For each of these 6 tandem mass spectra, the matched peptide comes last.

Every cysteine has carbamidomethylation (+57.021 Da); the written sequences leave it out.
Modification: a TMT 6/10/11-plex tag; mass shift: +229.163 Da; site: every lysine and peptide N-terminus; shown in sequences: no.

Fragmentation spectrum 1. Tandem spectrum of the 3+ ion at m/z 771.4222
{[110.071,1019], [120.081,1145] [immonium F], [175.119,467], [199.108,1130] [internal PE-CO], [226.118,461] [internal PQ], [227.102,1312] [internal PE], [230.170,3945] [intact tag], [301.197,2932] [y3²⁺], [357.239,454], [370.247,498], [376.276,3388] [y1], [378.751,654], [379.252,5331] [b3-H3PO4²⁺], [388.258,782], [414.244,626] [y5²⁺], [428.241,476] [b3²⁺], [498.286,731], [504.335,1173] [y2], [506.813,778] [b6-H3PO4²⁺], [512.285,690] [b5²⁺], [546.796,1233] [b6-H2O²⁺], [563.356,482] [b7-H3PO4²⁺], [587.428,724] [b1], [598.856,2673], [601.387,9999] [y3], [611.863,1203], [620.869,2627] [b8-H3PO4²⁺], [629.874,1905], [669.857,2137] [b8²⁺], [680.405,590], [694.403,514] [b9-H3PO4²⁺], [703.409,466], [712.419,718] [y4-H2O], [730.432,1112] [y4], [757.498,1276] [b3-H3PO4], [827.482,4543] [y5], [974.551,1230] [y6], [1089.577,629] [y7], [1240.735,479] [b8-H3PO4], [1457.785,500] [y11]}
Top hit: KTS[Phospho]PASLDFPEPQK
Est. probability: 0.95

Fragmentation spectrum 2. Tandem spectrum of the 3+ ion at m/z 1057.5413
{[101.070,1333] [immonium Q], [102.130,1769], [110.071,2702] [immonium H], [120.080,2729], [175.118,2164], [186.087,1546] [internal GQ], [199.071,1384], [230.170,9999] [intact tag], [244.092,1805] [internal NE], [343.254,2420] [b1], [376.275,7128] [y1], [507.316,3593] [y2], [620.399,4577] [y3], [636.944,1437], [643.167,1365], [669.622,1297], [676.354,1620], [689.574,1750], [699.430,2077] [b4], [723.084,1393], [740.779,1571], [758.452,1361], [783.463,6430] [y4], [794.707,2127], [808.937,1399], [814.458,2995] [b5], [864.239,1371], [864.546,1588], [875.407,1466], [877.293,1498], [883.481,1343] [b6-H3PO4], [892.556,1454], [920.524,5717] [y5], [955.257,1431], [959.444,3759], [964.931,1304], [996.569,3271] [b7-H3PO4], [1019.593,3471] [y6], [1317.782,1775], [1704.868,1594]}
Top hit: IELNDS[Phospho]INENSDTVGQIVHYIMK
Est. probability: 0.85
Lower-ranked matches: IELNDSINENS[Phospho]DTVGQIVHYIMK (confidence 0.05)

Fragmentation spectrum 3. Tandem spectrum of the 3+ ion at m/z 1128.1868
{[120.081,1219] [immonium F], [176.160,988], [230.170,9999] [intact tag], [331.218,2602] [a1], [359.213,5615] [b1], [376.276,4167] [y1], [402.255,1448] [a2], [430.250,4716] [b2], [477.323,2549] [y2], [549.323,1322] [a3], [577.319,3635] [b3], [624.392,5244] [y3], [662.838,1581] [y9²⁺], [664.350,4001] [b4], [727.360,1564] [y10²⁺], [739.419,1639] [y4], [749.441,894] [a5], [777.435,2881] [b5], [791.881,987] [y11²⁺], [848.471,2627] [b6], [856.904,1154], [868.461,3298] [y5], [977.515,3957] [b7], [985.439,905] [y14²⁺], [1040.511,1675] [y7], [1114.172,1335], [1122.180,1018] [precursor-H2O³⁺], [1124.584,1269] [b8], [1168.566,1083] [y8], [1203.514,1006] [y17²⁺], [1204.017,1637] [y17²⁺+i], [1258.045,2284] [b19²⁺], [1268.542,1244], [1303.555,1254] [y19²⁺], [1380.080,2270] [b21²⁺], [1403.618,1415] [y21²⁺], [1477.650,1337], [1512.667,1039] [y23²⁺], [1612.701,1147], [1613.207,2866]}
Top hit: EAFSLAEFCEEEEEERQGDEDFTK
Est. probability: 0.99

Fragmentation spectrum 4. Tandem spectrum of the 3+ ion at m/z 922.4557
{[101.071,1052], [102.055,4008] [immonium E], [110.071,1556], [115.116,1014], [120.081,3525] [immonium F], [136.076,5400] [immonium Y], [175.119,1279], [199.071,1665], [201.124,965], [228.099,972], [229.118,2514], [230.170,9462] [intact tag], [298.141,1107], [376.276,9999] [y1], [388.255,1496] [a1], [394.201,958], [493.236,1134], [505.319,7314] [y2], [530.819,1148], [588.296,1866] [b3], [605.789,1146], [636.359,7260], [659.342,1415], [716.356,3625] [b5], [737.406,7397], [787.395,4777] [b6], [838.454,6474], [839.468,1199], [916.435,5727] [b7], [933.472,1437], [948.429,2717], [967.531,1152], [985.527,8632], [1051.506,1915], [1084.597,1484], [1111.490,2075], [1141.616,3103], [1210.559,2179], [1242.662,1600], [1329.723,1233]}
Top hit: WGDAGAEYVVESTGIFTTM[Oxidation]EK
Est. probability: 0.90

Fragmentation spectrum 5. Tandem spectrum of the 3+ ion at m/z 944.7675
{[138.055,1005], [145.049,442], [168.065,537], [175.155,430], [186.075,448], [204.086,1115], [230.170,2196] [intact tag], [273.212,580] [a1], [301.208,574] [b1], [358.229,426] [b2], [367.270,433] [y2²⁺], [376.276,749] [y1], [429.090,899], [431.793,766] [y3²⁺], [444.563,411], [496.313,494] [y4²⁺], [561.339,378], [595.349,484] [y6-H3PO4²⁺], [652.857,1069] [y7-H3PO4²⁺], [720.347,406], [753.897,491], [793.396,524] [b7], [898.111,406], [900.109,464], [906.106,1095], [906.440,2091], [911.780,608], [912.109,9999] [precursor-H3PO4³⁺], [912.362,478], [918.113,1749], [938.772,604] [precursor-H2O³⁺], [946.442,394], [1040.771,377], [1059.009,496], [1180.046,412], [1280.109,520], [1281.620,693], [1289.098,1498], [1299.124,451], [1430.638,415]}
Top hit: AGSSSSSSSSSSSDDS[Phospho]EEEKK
Est. probability: 0.90

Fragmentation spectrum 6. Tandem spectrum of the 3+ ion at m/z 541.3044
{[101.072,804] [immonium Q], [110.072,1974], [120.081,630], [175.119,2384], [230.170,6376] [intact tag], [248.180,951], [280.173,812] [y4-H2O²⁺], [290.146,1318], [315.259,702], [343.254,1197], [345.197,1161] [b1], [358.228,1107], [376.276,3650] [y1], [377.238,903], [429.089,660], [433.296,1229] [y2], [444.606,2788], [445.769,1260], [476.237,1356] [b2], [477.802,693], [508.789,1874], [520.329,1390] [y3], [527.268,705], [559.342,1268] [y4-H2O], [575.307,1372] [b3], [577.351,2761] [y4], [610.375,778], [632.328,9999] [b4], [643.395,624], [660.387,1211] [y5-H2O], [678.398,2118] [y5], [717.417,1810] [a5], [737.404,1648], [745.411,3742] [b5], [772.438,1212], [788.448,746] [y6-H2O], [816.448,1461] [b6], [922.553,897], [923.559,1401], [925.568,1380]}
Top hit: DMVGIAQTGSGK
Est. probability: 0.99

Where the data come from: The sample was sourced from Rattus norvegicus. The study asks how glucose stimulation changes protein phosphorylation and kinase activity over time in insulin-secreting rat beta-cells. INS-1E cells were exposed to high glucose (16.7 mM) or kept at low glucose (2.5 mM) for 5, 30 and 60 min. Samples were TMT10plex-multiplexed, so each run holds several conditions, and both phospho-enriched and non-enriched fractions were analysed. The digest was prepared with trypsin. Acquisition instrument: LTQ Orbitrap Elite.